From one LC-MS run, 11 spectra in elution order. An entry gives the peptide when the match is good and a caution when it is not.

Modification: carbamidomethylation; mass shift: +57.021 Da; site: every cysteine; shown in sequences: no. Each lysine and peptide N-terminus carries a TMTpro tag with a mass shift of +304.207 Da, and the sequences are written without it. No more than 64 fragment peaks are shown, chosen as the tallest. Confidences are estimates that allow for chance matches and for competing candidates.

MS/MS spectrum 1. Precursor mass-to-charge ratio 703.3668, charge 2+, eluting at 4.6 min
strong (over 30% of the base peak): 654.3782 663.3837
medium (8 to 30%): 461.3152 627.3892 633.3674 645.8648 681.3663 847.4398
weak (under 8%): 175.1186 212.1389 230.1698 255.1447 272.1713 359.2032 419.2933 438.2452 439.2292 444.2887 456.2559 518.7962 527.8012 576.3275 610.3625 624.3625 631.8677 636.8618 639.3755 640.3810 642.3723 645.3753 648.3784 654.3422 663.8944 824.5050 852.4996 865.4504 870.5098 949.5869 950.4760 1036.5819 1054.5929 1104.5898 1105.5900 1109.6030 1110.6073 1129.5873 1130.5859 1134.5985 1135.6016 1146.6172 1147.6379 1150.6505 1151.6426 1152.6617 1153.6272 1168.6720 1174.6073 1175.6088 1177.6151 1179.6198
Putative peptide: RPS[Phospho]PQPSPR
Estimated confidence: very strong
Chemical formula: C51[13C]7H98N17[15N]2O19P | Precursor mass error: -0.6 ppm | Cleavages seen: 6 of 8 | Species: Homo sapiens | Order taken from the database: P2-S3, P4-Q5
Peaks accounted for: 175.1186 = y1 +R; 272.1713 = y2 +P; 359.2032 = y3 +S; 456.2559 = y4 +P; 681.3663 = y6 +PQ; 461.3152 = b1 +R; 950.4760 = b5; 255.1447 = y2-17; 438.2452 = y4-18; 439.2292 = y4-17; 847.4398 = y8-98; 627.3892 = b3-98; 852.4996 = b5-98; 1036.5819 = b7-98; 518.7962 = b7-98^2; 654.3782 = parent-98^2

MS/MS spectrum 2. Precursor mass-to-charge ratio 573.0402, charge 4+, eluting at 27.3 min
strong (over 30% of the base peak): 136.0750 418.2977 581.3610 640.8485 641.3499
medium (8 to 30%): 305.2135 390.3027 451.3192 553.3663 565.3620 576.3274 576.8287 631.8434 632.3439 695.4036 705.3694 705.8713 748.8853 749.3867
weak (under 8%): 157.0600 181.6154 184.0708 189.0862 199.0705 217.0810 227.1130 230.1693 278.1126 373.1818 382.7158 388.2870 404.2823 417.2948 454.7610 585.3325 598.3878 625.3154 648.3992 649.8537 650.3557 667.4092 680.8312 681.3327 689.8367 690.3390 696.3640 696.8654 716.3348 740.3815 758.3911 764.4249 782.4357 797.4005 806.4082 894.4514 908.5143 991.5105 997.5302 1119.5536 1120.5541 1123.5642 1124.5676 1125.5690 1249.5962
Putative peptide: LYNSEESRPYT[Phospho]NK
Estimated confidence: strong
Chemical formula: C85[13C]14H156N21[15N]4O34P | Precursor mass error: -0.8 ppm | Cleavages seen: 8 of 12 | Species: Homo sapiens | Order taken from the database: S7-T11
Peaks accounted for: 451.3192 = y1 +K; 565.3620 = y2 +N; 625.3154 = y7^2; 689.8367 = y8^2 +E; 418.2977 = b1 +L; 581.3610 = b2 +Y; 695.4036 = b3 +N; 782.4357 = b4 +S; 648.3992 = y3-98; 908.5143 = y5-98; 454.7610 = y5-98^2; 576.3274 = y7-98^2; 640.8485 = y8-98^2; 680.8312 = y8-18^2; 705.3694 = y9-98^2; 748.8853 = y10-98^2; 764.4249 = b4-18; 894.4514 = b5-17; 390.3027 = a1; 553.3663 = a2; 667.4092 = a3; 189.0862 = internal-SE-28; 199.0705 = internal-SE-18; 217.0810 = internal-SE; 278.1126 = internal-YN; 373.1818 = internal-ESR; 136.0750 = immonium Y; 305.2135 = whole tag; 576.8287 = y7-98^2 M+1; 641.3499 = y8-98^2 M+1; 681.3327 = y8-18^2 M+1; 690.3390 = y8^2 M+1; 749.3867 = y10-98^2 M+1

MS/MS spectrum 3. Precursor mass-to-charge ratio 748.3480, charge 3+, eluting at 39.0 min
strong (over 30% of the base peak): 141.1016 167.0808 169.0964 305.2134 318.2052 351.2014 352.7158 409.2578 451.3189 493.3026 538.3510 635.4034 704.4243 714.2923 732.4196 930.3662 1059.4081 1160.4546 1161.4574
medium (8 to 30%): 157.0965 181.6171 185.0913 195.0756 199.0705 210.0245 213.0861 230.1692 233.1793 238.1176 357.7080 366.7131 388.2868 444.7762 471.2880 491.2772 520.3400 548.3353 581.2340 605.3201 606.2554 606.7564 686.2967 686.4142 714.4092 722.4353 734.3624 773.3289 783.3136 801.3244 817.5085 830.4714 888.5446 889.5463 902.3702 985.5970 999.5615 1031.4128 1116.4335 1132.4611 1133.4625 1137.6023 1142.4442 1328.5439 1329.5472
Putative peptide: ADNEPSCS[Phospho]PAAQELLTR
Estimated confidence: moderate
Runners-up: ADNEPS[Phospho]CSPAAQELLTR [very weak]
Species: Homo sapiens
Peaks accounted for (top candidate): 830.4714 = y7; 491.2772 = b2 +AD; 605.3201 = b3 +N; 734.3624 = b4 +E; 305.2134 = whole tag

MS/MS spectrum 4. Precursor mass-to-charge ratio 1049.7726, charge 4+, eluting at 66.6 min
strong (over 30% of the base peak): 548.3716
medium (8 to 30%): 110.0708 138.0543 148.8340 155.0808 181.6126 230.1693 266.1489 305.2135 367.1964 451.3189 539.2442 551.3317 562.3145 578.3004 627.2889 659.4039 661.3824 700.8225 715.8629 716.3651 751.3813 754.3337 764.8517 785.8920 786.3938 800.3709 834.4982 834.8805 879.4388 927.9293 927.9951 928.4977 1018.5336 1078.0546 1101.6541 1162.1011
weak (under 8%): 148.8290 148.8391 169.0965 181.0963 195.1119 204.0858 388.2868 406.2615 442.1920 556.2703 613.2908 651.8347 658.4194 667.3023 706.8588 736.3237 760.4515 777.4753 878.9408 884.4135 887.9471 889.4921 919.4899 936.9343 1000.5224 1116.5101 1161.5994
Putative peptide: TSS[Phospho]VVEEHFQASVSPTEAAPPATGDQSPGLGTQPK
Estimated confidence: weak
Runners-up: TS[Phospho]SVVEEHFQASVSPTEAAPPATGDQSPGLGTQPK [weak]
Species: Homo sapiens
Peaks accounted for (top candidate): 451.3189 = y1 +K; 548.3716 = y2 +P; 777.4753 = y4 +TQ; 834.4982 = y5 +G; 1101.6541 = y8 +PGL; 551.3317 = y8^2; 927.9951 = y16^2; 406.2615 = b1 +T; 1116.5101 = b7; 627.2889 = b8^2 +H; 700.8225 = b9^2 +F; 764.8517 = b10^2 +Q; 800.3709 = b11^2 +A; 936.9343 = b14^2 +SVS; 658.4194 = y3-18; 659.4039 = y3-17; 919.4899 = y16-17^2; 562.3145 = b3-98; 661.3824 = b4-98; 760.4515 = b5-98; 889.4921 = b6-98; 1018.5336 = b7-98; 578.3004 = b8-98^2; 651.8347 = b9-98^2; 715.8629 = b10-98^2; 751.3813 = b11-98^2; 834.8805 = b12-18^2; 884.4135 = b13-18^2; 887.9471 = b14-98^2; 927.9293 = b14-18^2; 155.0808 = internal-PG; 169.0965 = internal-AP; 195.1119 = internal-PP; 266.1489 = internal-APP; 367.1964 = internal-PPAT; 442.1920 = internal-PATGD; 539.2442 = internal-PPATGD; 110.0708 = immonium H; 305.2135 = whole tag; 716.3651 = b10-98^2 M+1; 928.4977 = y16^2 M+1

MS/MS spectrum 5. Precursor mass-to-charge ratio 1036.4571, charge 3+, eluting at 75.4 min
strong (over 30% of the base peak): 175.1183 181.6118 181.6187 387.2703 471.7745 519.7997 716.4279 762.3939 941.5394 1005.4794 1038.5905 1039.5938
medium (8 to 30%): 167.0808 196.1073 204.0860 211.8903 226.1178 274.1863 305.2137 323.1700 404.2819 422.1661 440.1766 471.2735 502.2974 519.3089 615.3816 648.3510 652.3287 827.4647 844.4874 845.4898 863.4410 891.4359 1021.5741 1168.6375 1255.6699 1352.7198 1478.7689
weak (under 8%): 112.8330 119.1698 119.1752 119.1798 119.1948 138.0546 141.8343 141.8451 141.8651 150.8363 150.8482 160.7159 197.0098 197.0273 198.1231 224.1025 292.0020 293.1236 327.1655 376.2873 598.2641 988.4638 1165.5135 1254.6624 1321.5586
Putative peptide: VDENENCSS[Phospho]LGS[Phospho]PSEPPQTLDLVR
Estimated confidence: weak
Runners-up: VDENENCS[Phospho]SLGS[Phospho]PSEPPQTLDLVR [weak]
Species: Homo sapiens
Peaks accounted for (top candidate): 175.1183 = y1 +R; 274.1863 = y2 +V; 387.2703 = y3 +L; 502.2974 = y4 +D; 615.3816 = y5 +L; 716.4279 = y6 +T; 844.4874 = y7 +Q; 941.5394 = y8 +P; 471.2735 = y8^2; 1038.5905 = y9 +P; 519.7997 = y9^2; 1254.6624 = y11 +SE; 404.2819 = b1 +V; 519.3089 = b2 +D; 648.3510 = b3 +E; 762.3939 = b4 +N; 891.4359 = b5 +E; 1005.4794 = b6 +N; 1165.5135 = b7 +C; 827.4647 = y7-17; 1021.5741 = y9-17; 1321.5586 = b9-98; 376.2873 = a1; 863.4410 = a5; 198.1231 = internal-PQ-28; 226.1178 = internal-PQ; 323.1700 = internal-PPQ; 327.1655 = internal-PQT; 652.3287 = internal-PPQTLD; 305.2137 = whole tag; 1039.5938 = y9 M+1

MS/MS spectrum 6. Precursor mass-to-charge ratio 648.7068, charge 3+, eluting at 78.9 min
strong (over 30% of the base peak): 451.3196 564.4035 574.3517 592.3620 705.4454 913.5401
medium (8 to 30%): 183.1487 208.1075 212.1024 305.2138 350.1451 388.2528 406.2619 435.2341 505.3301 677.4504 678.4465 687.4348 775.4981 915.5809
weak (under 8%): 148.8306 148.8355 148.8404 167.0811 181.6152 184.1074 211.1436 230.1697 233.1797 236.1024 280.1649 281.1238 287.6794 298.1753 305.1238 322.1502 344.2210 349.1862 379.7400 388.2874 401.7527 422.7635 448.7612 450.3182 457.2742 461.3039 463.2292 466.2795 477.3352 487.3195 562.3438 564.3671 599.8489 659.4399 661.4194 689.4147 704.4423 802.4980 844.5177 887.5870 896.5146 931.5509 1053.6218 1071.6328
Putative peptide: TVSLPLSS[Phospho]PNIK
Estimated confidence: strong
Chemical formula: C72[13C]14H149N16[15N]4O27P | Precursor mass error: -0.2 ppm | Cleavages seen: 10 of 11 | Species: Homo sapiens | Order taken from the database: S7-S8
Peaks accounted for: 451.3196 = y1 +K; 564.4035 = y2 +I; 678.4465 = y3 +N; 775.4981 = y4 +P; 388.2528 = y4^2; 406.2619 = b1 +T; 505.3301 = b2 +V; 592.3620 = b3 +S; 705.4454 = b4 +L; 802.4980 = b5 +P; 915.5809 = b6 +L; 661.4194 = y3-17; 379.7400 = y4-17^2; 844.5177 = y5-98; 422.7635 = y5-98^2; 931.5509 = y6-98; 466.2795 = y6-98^2; 487.3195 = b2-18; 574.3517 = b3-18; 687.4348 = b4-18; 1071.6328 = b8-98; 477.3352 = a2; 564.3671 = a3; 677.4504 = a4; 887.5870 = a6; 183.1487 = internal-LP-28; 184.1074 = internal-PN-28; 211.1436 = internal-LP; 212.1024 = internal-PN; 280.1649 = internal-SLP-18; 298.1753 = internal-SLP; 305.2138 = whole tag

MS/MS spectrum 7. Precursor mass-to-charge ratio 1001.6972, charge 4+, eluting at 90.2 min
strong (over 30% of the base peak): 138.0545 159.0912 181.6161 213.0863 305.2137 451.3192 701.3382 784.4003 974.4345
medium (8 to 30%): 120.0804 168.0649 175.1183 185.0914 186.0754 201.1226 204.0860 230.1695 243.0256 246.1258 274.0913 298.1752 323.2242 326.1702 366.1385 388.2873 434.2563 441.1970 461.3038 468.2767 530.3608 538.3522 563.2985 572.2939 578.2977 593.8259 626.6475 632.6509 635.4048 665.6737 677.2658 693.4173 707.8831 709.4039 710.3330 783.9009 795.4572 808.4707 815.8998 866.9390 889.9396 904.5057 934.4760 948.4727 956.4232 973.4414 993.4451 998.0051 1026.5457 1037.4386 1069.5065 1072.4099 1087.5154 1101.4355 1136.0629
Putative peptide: EEM[Oxidation]EM[Oxidation]DPKPDLDSDSWCLLGTDSCRPS[Phospho]L
Estimated confidence: weak
Runners-up: EEM[Oxidation]EM[Oxidation]DPKPDLDSDSWCLLGTDS[Phospho]CRPSL [weak]
Species: Homo sapiens
Peaks accounted for (top candidate): 1072.4099 = y9; 434.2563 = b1 +E; 563.2985 = b2 +E; 710.3330 = b3 +M[Oxidation]; 1101.4355 = b6 +EM[Oxidation]D; 815.8998 = b8^2 +PK; 201.1226 = y2-98; 298.1752 = y3-98; 701.3382 = y6-98; 974.4345 = y9-98; 1087.5154 = y10-98; 1037.4386 = b6-64; 326.1702 = internal-PDL; 441.1970 = internal-PDLD; 159.0912 = immonium W; 305.2137 = whole tag

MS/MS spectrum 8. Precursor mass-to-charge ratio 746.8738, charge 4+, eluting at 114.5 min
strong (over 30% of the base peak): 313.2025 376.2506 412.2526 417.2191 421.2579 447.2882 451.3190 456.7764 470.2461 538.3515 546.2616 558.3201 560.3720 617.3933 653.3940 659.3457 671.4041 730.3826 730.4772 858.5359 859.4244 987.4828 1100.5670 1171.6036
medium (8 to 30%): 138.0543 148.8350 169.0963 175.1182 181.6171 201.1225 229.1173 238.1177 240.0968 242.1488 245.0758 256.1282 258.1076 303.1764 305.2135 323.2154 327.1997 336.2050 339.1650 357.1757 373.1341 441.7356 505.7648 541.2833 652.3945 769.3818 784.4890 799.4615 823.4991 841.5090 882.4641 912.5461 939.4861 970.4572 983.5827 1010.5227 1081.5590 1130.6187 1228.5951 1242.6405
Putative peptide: PS[Phospho]SLLGAAM[Oxidation]PASTSAAALQEALENAGR
Estimated confidence: moderate
Runners-up: PSS[Phospho]LLGAAM[Oxidation]PASTSAAALQEALENAGR [very weak]
Species: Homo sapiens
Peaks accounted for (top candidate): 175.1182 = y1 +R; 303.1764 = y3 +AG; 417.2191 = y4 +N; 546.2616 = y5 +E; 659.3457 = y6 +L; 730.3826 = y7 +A; 859.4244 = y8 +E; 987.4828 = y9 +Q; 1100.5670 = y10 +L; 1171.6036 = y11 +A; 1242.6405 = y12 +A; 769.3818 = b4; 882.4641 = b5 +L; 939.4861 = b6 +G; 1010.5227 = b7 +A; 1081.5590 = b8 +A; 1228.5951 = b9 +M[Oxidation]; 970.4572 = y9-17; 558.3201 = b3-98; 671.4041 = b4-98; 784.4890 = b5-98; 841.5090 = b6-98; 912.5461 = b7-98; 983.5827 = b8-98; 1130.6187 = b9-98; 169.0963 = internal-PA; 201.1225 = internal-SL; 238.1177 = internal-PAS-18; 240.0968 = internal-QE-18; 242.1488 = internal-LQ; 256.1282 = internal-PAS; 258.1076 = internal-QE; 327.1997 = internal-AAAL; 339.1650 = internal-LEN-18; 357.1757 = internal-LEN; 305.2135 = whole tag

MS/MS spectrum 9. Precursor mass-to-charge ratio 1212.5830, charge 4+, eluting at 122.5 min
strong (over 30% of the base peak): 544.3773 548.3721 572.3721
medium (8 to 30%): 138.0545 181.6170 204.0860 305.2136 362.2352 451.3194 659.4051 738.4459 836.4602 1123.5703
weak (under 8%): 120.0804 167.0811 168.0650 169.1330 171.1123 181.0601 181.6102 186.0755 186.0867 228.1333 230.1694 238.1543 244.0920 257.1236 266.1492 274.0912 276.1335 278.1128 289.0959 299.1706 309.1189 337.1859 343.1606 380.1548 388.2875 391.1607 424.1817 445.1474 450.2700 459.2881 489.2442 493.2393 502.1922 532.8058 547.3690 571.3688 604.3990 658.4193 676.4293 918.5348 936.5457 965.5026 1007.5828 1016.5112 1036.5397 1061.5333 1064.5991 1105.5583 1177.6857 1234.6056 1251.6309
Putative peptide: GPLPS[Phospho]PTAGLEESSGQGPSS[Phospho]PVALLGQVQDFQQSAECQPK
Estimated confidence: weak
Runners-up: GPLPS[Phospho]PTAGLEES[Phospho]SGQGPSSPVALLGQVQDFQQSAECQPK [very weak]; GPLPS[Phospho]PTAGLEESS[Phospho]GQGPSSPVALLGQVQDFQQSAECQPK [very weak]; GPLPS[Phospho]PTAGLEESSGQGPS[Phospho]SPVALLGQVQDFQQSAECQPK [very weak]
Species: Homo sapiens
Peaks accounted for (top candidate): 451.3194 = y1 +K; 548.3721 = y2 +P; 676.4293 = y3 +Q; 836.4602 = y4 +C; 965.5026 = y5 +E; 1036.5397 = y6 +A; 1123.5703 = y7 +S; 1251.6309 = y8 +Q; 362.2352 = b1 +G; 459.2881 = b2 +P; 572.3721 = b3 +L; 1105.5583 = b8; 658.4193 = y3-18; 659.4051 = y3-17; 1234.6056 = y8-17; 738.4459 = b5-98; 936.5457 = b7-98; 1016.5112 = b7-18; 1007.5828 = b8-98; 1064.5991 = b9-98; 1177.6857 = b10-98; 544.3773 = a3; 171.1123 = internal-GL; 186.0867 = internal-GQ; 228.1333 = internal-QV; 244.0920 = internal-QD; 257.1236 = internal-QQ; 276.1335 = internal-FQ; 289.0959 = internal-CQ; 299.1706 = internal-LGQ; 343.1606 = internal-VQD; 391.1607 = internal-QDF; 120.0804 = immonium F; 305.2136 = whole tag

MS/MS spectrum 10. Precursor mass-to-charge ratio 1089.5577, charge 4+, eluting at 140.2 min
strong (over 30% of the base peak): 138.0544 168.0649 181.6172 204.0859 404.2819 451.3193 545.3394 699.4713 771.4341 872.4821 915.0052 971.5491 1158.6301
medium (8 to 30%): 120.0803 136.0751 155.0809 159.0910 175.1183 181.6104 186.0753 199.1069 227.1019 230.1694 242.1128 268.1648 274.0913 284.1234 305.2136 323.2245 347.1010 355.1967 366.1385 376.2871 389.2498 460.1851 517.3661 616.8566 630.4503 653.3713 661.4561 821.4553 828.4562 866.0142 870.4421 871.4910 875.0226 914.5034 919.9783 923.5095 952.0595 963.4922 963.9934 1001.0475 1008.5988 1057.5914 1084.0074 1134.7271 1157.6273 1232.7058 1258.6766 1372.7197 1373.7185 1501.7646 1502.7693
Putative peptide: VLLS[Phospho]PIRS[Phospho]PTQTVSPGLLCGELAENTWVTPEGVTLR
Estimated confidence: strong
Chemical formula: C180[13C]7H311N47[15N]2O63P2S | Precursor mass error: +0.2 ppm | Cleavages seen: 13 of 35 | Species: Homo sapiens | Order taken from the database: S4-A23, P30-E31, G32-V33, T34-L35
Peaks accounted for: 175.1183 = y1 +R; 389.2498 = y3 +TL; 545.3394 = y5 +GV; 771.4341 = y7 +PE; 872.4821 = y8 +T; 971.5491 = y9 +V; 1157.6273 = y10 +W; 1258.6766 = y11 +T; 1372.7197 = y12 +N; 1501.7646 = y13 +E; 404.2819 = b1 +V; 517.3661 = b2 +L; 630.4503 = b3 +L; 699.4713 = b4-98; 1232.7058 = b8-98; 616.8566 = b8-98^2; 870.4421 = b12-18^2; 919.9783 = b13-18^2; 923.5095 = b14-98^2; 963.4922 = b14-18^2; 963.9934 = b14-17^2; 376.2871 = a1; 155.0809 = internal-PG; 199.1069 = internal-PT; 227.1019 = internal-PE; 242.1128 = internal-SPG; 268.1648 = internal-PGL; 284.1234 = internal-PEG; 347.1010 = internal-CGE; 355.1967 = internal-SPGL; 460.1851 = internal-LCGE; 159.0910 = immonium W; 305.2136 = whole tag; 1158.6301 = y10 M+1; 1373.7185 = y12 M+1; 1502.7693 = y13 M+1

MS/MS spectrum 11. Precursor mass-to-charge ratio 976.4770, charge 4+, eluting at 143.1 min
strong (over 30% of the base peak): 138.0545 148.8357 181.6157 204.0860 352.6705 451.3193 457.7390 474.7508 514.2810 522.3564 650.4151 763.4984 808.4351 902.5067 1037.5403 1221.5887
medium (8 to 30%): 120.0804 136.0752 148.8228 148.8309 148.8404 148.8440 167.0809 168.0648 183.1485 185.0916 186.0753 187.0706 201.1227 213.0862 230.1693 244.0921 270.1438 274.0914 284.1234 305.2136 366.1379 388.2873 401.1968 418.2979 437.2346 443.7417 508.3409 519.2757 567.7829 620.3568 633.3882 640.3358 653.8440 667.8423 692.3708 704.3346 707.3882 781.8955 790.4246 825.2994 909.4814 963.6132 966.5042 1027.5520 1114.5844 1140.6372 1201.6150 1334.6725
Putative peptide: LSDSTTGADS[Phospho]LLDISS[Phospho]EADQQDLLSLLQAK
Estimated confidence: weak
Runners-up: LSDSTTGADS[Phospho]LLDIS[Phospho]SEADQQDLLSLLQAK [weak]
Species: Homo sapiens
Peaks accounted for (top candidate): 451.3193 = y1 +K; 522.3564 = y2 +A; 650.4151 = y3 +Q; 763.4984 = y4 +L; 963.6132 = y6 +SL; 418.2979 = b1 +L; 620.3568 = b3 +SD; 707.3882 = b4 +S; 808.4351 = b5 +T; 909.4814 = b6 +T; 966.5042 = b7 +G; 1037.5403 = b8 +A; 633.3882 = y3-17; 790.4246 = b5-18; 1221.5887 = b10-98; 1334.6725 = b11-98; 244.0921 = internal-GAD; 305.2136 = whole tag

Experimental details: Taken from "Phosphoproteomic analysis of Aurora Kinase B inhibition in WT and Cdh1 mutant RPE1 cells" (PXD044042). Organism: Homo sapiens. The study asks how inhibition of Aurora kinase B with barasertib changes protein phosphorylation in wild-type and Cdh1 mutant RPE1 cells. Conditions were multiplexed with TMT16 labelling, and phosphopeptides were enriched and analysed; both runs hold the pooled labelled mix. Experimental condition: strain: RPE1; material: cells; tmt mix: wild type and Cdh1 mutant, barasertib and untreated. The peptides result from digestion with trypsin. Acquisition details: instrument Orbitrap Eclipse, fragmentation HCD.